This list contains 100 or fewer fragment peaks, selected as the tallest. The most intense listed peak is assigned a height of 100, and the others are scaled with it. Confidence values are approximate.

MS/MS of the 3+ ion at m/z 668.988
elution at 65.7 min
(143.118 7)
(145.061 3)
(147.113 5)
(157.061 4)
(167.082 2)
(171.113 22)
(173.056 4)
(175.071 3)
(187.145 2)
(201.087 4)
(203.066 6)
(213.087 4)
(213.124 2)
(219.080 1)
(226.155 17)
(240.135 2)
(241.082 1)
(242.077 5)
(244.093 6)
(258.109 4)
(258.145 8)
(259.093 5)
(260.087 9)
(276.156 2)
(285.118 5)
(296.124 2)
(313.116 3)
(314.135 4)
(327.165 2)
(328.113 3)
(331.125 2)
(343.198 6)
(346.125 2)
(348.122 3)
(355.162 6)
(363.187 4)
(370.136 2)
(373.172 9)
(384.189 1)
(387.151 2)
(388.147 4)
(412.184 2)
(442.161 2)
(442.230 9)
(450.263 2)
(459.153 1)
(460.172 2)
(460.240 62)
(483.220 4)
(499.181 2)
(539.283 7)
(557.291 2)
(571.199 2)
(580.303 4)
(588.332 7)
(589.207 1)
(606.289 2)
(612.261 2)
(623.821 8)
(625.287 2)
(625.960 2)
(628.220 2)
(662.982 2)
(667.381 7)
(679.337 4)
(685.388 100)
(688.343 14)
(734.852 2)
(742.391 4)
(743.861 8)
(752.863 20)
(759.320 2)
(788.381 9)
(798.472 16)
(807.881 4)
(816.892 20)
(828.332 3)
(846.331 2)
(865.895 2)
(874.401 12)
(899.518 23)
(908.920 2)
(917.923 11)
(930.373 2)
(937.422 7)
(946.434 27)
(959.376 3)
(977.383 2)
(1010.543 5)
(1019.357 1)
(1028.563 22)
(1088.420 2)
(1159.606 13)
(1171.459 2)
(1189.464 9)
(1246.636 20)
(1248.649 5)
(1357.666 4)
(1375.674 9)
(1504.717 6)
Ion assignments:
147.113  y1
276.156  y2
363.187  y3
460.240  y4
588.332  y5
685.388  y6
343.198  y6 2+
798.472  y7
899.518  y8
450.263  y8 2+
1028.563  y9
1159.606  y10
580.303  y10 2+
1246.636  y11
623.821  y11 2+
1375.674  y12
688.343  y12 2+
1504.717  y13
752.863  y13 2+
788.381  y14 2+
816.892  y15 2+
874.401  y16 2+
917.923  y17 2+
946.434  y18 2+
171.113  b2
258.145  b3
373.172  b4
759.320  b8
977.383  b10
442.230  y4-H2O
667.381  y6-H2O
1010.543  y9-H2O
1357.666  y12-H2O
679.337  y12-H2O 2+
743.861  y13-H2O 2+
807.881  y15-H2O 2+
865.895  y16-NH3 2+
908.920  y17-H2O 2+
937.422  y18-H2O 2+
240.135  b3-H2O
355.162  b4-H2O
412.184  b5-H2O
483.220  b6-H2O
612.261  b7-H2O
828.332  b9-H2O
959.376  b10-H2O
1088.420  b11-H2O
1189.464  b12-H2O
143.118  a2
662.982  parent-H2O 3+
145.061  GS internal
173.056  DG internal
175.071  SD-CO internal
201.087  AE internal
203.066  SD internal
219.080  SM internal
226.155  PK internal
241.082  EE-H2O internal
242.077  GSD-H2O internal
244.093  DGA internal
258.109  GAE internal
259.093  EE internal
260.087  GSD internal
296.124  PSE-H2O internal
314.135  PSE internal
328.113  EES-H2O internal
331.125  SDGA internal
346.125  EES internal
348.122  ESM internal
387.151  GAEE internal
539.283  PKPSE internal
What it could be: {"LGSDGAEESMETLPKPSEK": "99%"}
Bonds covered: 18 of 18; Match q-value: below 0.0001; Source protein: Nucleolar RNA helicase 2 (Ddx21, Q9JIK5); Protein positions: 11-29; Taxon: Mus musculus; Observed mass: 2003.942 Da

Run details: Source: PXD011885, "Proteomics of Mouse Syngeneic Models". Species of origin: Mus musculus. Sample details: strain: 4T1; tumor type: breast cancer; extract: membrane-enriched fraction. The peptides result from digestion with trypsin. The instrument in this experiment was Q Exactive; ions were fragmented by HCD.